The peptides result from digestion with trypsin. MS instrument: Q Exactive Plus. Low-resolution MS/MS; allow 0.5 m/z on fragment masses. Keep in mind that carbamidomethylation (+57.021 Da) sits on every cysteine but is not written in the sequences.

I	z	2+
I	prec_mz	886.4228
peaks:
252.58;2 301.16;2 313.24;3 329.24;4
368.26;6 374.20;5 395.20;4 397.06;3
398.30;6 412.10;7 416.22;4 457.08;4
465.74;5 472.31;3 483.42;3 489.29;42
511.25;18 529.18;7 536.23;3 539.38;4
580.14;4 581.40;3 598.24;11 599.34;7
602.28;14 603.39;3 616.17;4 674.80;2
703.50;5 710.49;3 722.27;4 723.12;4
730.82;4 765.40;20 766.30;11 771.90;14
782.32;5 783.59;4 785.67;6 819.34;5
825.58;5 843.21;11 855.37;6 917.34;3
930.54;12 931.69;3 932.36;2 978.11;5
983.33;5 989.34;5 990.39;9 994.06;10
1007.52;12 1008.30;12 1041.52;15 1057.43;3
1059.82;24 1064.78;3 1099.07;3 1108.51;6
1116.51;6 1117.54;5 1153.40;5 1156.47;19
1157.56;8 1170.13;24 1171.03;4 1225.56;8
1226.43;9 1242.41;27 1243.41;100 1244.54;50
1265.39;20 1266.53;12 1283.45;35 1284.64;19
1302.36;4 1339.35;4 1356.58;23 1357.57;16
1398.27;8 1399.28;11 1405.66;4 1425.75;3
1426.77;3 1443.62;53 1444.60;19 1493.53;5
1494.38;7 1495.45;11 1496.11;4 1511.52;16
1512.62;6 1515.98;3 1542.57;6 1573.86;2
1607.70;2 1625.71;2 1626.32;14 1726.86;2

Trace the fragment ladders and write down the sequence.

With a charge of 2+, the precursor at m/z 886.4228 amounts to 1770.831 Da as a neutral molecule.

The y ladder begins at 19.018 (water plus a proton) and is read from the C-terminus:
y ion 374.20: +355.18 = unidentified residues
y ion 489.29: +115.09 = D
y ion 602.28: +112.99 = L/I
y ion 765.40: +163.12 = Y
y ion 1041.52: +276.12 = a gap consistent with E + F, or E + M(+15.99), or L/I + Y
y ion 1156.47: +114.95 = D
y ion 1243.41: +86.94 = S
y ion 1356.58: +113.17 = L/I
y ion 1443.62: +87.04 = S
y ion 1542.57: +98.95 = V
From the end of the y ladder to the whole peptide (MH+): 229.27 = a gap consistent with D + N, or K/Q + T

b ladder, starting at 1.007 for a proton, read from the N-terminus:
b ion 329.24: +328.23 = unidentified residues
b ion 416.22: +86.98 = S
b ion 529.18: +112.96 = L/I
b ion 616.17: +86.99 = S
b ion 1007.52: +391.35 = unidentified residues
b ion 1283.45: +275.93 = a gap consistent with E + F, or E + M(+15.99), or L/I + Y
b ion 1511.52: +228.07 = a gap consistent with D + L/I, or E + V, or M + P, or N + N
b ion 1625.71: +114.19 = N
MH+ - H2O - last b ion: 128.12 = K/Q

Between the cleavages of b 1511.52 and y 374.20, by the precursor mass: 112.87 = L/I

What the steps support is [gap 229.27]VSLSD[gap 276.12]YLDLN(K/Q); they leave the rest open. Read L as L or I.

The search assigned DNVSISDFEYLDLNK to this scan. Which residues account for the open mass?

229.27 Da is DN, whose residues add up to 229.070.
276.12 Da is FE, whose residues add up to 276.111.
The peptide's calculated mass is 1770.831 Da.

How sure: 0.99
Ions assigned:
| m/z | ion |
|---|---|
| 1243.41 | y10 |
| 1443.62 | y12 |
| 1244.54 | y10 M+1 |
| 489.29 | y4 |
| 1283.45 | b11 |
| 1356.58 | y11 |
| 1265.39 | b11-H2O |
| 765.40 | y6 |
| 1284.64 | b11 M+1 |
| 1156.47 | y9 |
| 1444.60 | y12 M+1 |
| 511.25 | b5-H2O |
| 1357.57 | y11 M+1 |
| 1511.52 | b13 |
| 1041.52 | y8 |
| 602.28 | y5 |
| 771.90 | y13++ |
| 1007.52 | b9 |
| 766.30 | y6 M+1 |
| 598.24 | b6-H2O |
| 1226.43 | y10-NH3 |
| 990.39 | b9-NH3 |
| 1225.56 | y10-H2O |
| 1157.56 | y9 M+1 |
| 529.18 | b5 |
| 1512.62 | b13 M+1 |
| 1542.57 | y13 |
| 374.20 | y3 |
| 989.34 | b9-H2O |
| 1493.53 | b13-H2O |
| 1153.40 | b10-NH3 |
| 722.27 | y12++ |
| 616.17 | b6 |
| 416.22 | b4 |
| 329.24 | b3 |
| 603.39 | y5 M+1 |
| 1425.75 | y12-H2O |
| 472.31 | y4-NH3 |
| 1625.71 | b14 |
| 301.16 | a3 |
| 1607.70 | b14-H2O |